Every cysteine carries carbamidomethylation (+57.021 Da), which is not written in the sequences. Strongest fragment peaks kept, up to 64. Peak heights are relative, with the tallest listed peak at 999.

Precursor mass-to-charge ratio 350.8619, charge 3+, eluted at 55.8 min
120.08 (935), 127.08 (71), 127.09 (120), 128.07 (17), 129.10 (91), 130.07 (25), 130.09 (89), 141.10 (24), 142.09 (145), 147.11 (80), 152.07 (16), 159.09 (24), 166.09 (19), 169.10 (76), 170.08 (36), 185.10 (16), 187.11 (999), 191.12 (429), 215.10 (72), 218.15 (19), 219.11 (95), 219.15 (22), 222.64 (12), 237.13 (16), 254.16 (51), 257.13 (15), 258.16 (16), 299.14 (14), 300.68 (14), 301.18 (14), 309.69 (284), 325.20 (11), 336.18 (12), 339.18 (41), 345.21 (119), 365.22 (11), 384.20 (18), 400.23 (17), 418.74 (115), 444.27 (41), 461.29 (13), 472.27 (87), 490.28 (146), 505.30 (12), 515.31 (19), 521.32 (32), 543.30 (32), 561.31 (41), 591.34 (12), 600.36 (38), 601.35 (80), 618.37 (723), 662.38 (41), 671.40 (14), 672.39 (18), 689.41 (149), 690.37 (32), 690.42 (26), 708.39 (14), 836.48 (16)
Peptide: DVFAPRFAK [0.99]
Monoisotopic mass: 1049.5658 Da; Mass error: -1.8 ppm; Intensity explained: 80%; Protein match: Splicing factor, arginine/serine-rich 15 isoform X1 (LOC113505932, A0A7E5WVQ1); Residues: 84-92; Organism: Trichoplusia ni; Precursor neutral mass: 1049.564 Da; Residues whose order the peaks leave open: D1-V2
Interpreted peaks:
120.08 935 immonium F
127.08 71 none
127.09 120 none
128.07 17 none
129.10 91 y1-H2O
130.07 25 none
130.09 89 y1-NH3
141.10 24 internal AP-CO
142.09 145 none
147.11 80 y1
152.07 16 none
159.09 24 none
166.09 19 none
169.10 76 internal AP
170.08 36 none
185.10 16 none
187.11 999 a2
191.12 429 internal FA-CO
215.10 72 b2
218.15 19 y2
219.11 95 internal FA
219.15 22 none
222.64 12 none
237.13 16 none
254.16 51 internal PR
257.13 15 none
258.16 16 none
299.14 14 none
300.68 14 none
301.18 14 y5-NH3++
309.69 284 y5++
325.20 11 internal APR
336.18 12 none
339.18 41 none
345.21 119 y6++
365.22 11 y3
384.20 18 none
400.23 17 none
418.74 115 y7++
444.27 41 none
461.29 13 none
472.27 87 internal FAPR
490.28 146 none
505.30 12 none
515.31 19 none
521.32 32 y4
543.30 32 none
561.31 41 none
591.34 12 none
600.36 38 none
601.35 80 y5-NH3
618.37 723 y5
662.38 41 none
671.40 14 none
672.39 18 y6-NH3
689.41 149 y6
690.37 32 none
690.42 26 none
708.39 14 none
836.48 16 y7

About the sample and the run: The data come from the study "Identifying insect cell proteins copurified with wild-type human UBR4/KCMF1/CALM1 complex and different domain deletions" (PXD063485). The sample was sourced from Trichoplusia ni. The sample: strain: High Five cells; material: purified recombinant human UBR4/KCMF1/CALM1 complex with copurified insect proteins; extract: HisTrap affinity and size-exclusion purification. Enzyme used for proteolysis: trypsin. Note that the data were acquired on Orbitrap Exploris 480 with HCD fragmentation.